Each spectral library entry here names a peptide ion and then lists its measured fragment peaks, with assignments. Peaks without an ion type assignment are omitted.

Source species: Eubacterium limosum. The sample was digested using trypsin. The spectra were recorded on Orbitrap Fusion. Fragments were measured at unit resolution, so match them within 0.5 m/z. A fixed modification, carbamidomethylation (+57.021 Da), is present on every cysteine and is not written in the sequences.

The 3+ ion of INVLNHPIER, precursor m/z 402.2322
211.1	93 b2-NH3,
228.0	370 b2,
327.1	158 b3,
383.3	521 y6^2,
396.5	413 precursor-H2O^3,
417.2	163 y3,
418.2	43 y3 isotope,
439.8	715 y7^2,
489.2	999 y8^2,
514.2	52 y4,
515.3	21 y4 isotope,
546.4	777 y9^2
Estimated confidence: 99%

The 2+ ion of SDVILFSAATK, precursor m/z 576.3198
248.1	100 y2,
302.1	251 b3,
319.2	67 y3,
390.2	196 y4,
415.2	424 b4,
416.3	68 b4 isotope,
459.2	87 y5-H2O,
477.2	280 y5,
478.3	71 y5 isotope,
510.3	89 b5-H2O,
528.3	602 b5,
529.3	84 b5 isotope,
567.3	999 precursor-H2O^2,
624.3	787 y6,
625.3	199 y6 isotope,
675.3	249 b6,
737.5	492 y7,
738.4	198 y7 isotope,
762.3	205 b7,
833.4	141 b8,
850.5	386 y8,
851.5	232 y8 isotope,
904.5	114 b9,
949.6	122 y9,
1005.5	112 b10
Estimated confidence: 99%

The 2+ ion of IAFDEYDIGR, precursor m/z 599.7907
185.1	130 b2,
232.1	149 y2,
332.3	75 b3,
345.2	168 y3,
429.2	30 b4-H2O,
434.3	22 y7^2,
447.2	135 b4,
448.2	25 b4 isotope,
460.3	211 y4,
461.3	33 y4 isotope,
507.9	871 y8^2,
548.2	48 a5,
558.2	54 b5-H2O,
559.2	19 b5-H2O isotope,
576.2	139 b5,
577.3	55 b5 isotope,
591.0	166 precursor-H2O^2,
623.3	401 y5,
624.3	123 y5 isotope,
739.3	83 b6,
740.4	29 b6 isotope,
752.4	297 y6,
753.3	122 y6 isotope,
854.3	114 b7,
855.3	34 b7 isotope,
867.3	380 y7,
868.3	166 y7 isotope,
967.4	113 b8,
968.5	39 b8 isotope,
1014.4	999 y8,
1015.4	524 y8 isotope,
1024.5	23 b9,
1085.5	116 y9,
1086.4	81 y9 isotope
Estimated confidence: 99%